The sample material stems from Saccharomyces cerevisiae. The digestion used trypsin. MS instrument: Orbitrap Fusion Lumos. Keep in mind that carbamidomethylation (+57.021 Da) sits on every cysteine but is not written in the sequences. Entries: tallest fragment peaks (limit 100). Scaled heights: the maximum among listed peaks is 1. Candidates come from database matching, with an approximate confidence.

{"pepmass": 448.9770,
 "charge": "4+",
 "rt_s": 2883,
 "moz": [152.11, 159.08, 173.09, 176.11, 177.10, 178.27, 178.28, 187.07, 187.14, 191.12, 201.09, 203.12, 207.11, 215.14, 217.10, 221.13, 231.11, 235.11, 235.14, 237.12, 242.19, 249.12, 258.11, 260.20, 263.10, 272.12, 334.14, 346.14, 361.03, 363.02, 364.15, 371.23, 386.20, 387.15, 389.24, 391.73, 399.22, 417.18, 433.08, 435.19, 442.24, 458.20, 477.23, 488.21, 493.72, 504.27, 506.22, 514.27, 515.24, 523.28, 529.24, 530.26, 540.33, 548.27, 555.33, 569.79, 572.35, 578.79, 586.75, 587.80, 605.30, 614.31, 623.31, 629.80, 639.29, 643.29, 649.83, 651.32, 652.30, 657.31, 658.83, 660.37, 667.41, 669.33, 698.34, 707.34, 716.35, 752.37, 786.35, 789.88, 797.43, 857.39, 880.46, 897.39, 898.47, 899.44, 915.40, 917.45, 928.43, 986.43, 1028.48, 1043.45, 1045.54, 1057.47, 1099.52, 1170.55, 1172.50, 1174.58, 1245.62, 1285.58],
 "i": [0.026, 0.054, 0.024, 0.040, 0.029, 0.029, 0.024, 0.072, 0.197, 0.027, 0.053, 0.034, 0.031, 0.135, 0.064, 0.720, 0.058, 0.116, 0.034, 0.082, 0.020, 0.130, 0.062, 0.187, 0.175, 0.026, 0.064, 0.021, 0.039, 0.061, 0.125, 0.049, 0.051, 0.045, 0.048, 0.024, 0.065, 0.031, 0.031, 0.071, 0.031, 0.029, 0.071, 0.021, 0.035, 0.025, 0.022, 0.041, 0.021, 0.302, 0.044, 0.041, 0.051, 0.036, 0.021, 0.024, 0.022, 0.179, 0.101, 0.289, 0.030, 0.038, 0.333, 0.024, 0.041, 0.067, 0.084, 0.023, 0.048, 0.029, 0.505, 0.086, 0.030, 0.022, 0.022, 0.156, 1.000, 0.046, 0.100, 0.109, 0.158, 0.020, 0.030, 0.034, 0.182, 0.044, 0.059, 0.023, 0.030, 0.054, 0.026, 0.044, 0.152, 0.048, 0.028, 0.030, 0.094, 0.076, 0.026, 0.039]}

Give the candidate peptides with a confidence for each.
ITFDAAEFTHRDELK - near certain

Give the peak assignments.
- 159.08: int. DA-CO
- 173.09: int. AE-CO
- 187.07: int. DA
- 187.14: a2
- 201.09: int. AE
- 215.14: b2
- 221.13: int. TF-CO
- 231.11: int. TF-H2O
- 235.11: int. FD-CO
- 242.19: y2-H2O
- 249.12: int. TF
- 258.11: int. DAA
- 260.20: y2
- 263.10: int. FD
- 272.12: int. AAE
- 334.14: int. FDA
- 346.14: int. TFD-H2O
- 364.15: int. TFD
- 371.23: y3-H2O
- 387.15: int. DAAE
- 389.24: y3
- 399.22: y6 2+
- 435.19: int. TFDA
- 477.23: b4
- 504.27: y4
- 514.27: y8-H2O 2+
- 523.28: y8 2+
- 530.26: b5-H2O
- 548.27: b5
- 578.79: y9-H2O 2+
- 587.80: y9 2+
- 614.31: y10-H2O 2+
- 623.31: y10 2+
- 649.83: y11-H2O 2+
- 658.83: y11 2+
- 660.37: y5
- 707.34: y12-H2O 2+
- 716.35: y12 2+
- 789.88: y13 2+
- 797.43: y6
- 880.46: y7-H2O
- 898.47: y7
- 1045.54: y8
- 1174.58: y9
- 1245.62: y10

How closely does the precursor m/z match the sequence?
The calculated m/z is 448.9771, so the error is -0.1 ppm.

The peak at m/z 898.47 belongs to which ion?
It is y7 at m/z 898.47: the last 7 residues (THRDELK), charge 1+.

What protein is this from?
Mitochondrial morphogenesis protein SLD7 (SLD7, Q08457), residues 214 to 228.